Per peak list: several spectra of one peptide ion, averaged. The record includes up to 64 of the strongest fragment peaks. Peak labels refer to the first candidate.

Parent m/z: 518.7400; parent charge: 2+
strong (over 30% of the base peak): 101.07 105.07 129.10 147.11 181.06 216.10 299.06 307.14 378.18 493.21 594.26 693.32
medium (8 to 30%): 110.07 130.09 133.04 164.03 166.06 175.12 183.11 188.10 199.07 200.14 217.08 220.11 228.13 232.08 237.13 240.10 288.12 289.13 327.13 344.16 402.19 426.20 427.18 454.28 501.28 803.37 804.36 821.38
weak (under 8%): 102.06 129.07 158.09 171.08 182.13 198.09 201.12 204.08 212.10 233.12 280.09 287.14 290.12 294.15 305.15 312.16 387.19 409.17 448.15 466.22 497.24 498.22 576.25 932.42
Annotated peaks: y1 = 147.11, y2 = 307.14, y3 = 378.18, y4 = 493.21, y5 = 594.26, y6 = 693.32, y7 = 821.38, b2 = 216.10, b3 = 344.16, y1-H2O = 129.10, y1-NH3 = 130.09, y2-H2O = 289.13, y2-NH3 = 290.12, y5-H2O = 576.25, y7-H2O = 803.37, y7-NH3 = 804.36, y7-H2O^2 = 402.19, y8-NH3 = 932.42, y8-H2O^2 = 466.22, b2-H2O = 198.09, b2-NH3 = 199.07, b3-NH3 = 327.13, b4-NH3 = 426.20, a2 = 188.10, internal VT-H2O = 183.11, internal QV-CO = 200.14, internal VT = 201.12, internal AC(+57.02)-CO = 204.08, internal TD = 217.08, internal QV = 228.13, internal AC(+57.02) = 232.08, internal TDA = 288.12, internal VTDA = 387.19, internal TDAC(+57.02) = 448.15, Imm-Q = 101.07, Imm-C(cam) = 133.04
Possible peptides:
  SQQVTDAC(+57.02)K, 99%
Formula: C40H69N13O17S
Monoisotopic mass: 1035.4655 Da
Intensity explained: 64%
Protein: Fumarate hydratase class I, aerobic (fumA, P0AC33)
Organism: Escherichia coli

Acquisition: The sample was taken from Escherichia coli. Fragmentation was done with HCD.